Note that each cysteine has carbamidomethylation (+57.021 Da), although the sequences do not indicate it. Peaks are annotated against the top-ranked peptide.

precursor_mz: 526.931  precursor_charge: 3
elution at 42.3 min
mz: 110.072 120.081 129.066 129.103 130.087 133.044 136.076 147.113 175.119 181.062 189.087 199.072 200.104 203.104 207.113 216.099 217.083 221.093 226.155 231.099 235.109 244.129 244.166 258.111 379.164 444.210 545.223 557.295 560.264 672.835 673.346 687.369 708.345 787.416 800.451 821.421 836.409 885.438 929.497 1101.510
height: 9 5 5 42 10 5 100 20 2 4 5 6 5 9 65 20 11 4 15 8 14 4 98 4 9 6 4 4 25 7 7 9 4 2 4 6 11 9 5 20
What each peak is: 147.113 [y1]; 244.166 [y2]; 687.369 [y6]; 800.451 [y7]; 929.497 [y8]; 672.835 [y12++]; 235.109 [b2]; 129.103 [y1-H2O]; 130.087 [y1-NH3]; 226.155 [y2-H2O]; 207.113 [a2]; 189.087 [int SE-CO]; 199.072 [int SE-H2O]; 200.104 [int AQ]; 217.083 [int SE]; 244.129 [int KD]; 258.111 [int QE]; 444.210 [int AEKD]; 136.076 [imm Y]
Best candidate: AYSEAQEIAEKDPK (prob. 0.90)
Chemical formula: C68H107N17O26
Monoisotopic mass: 1577.7573 Da
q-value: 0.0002
From protein: 14-3-3 domain-containing protein (NEMVEDRAFT_v1g184113, A7S0E0)
Organism: Nematostella vectensis
Order not fixed by the main ion series: A1-Y2, S3-Q6, A9-D12

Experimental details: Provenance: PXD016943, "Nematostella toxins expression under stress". Organism(s): Nematostella vectensis. Sample conditions: material: whole polyps (3 females pooled); strain: North Carolina population; treatment: control (20 °C, normal conditions). Proteins were subjected to digestion with trypsin. Setup: Q Exactive, HCD.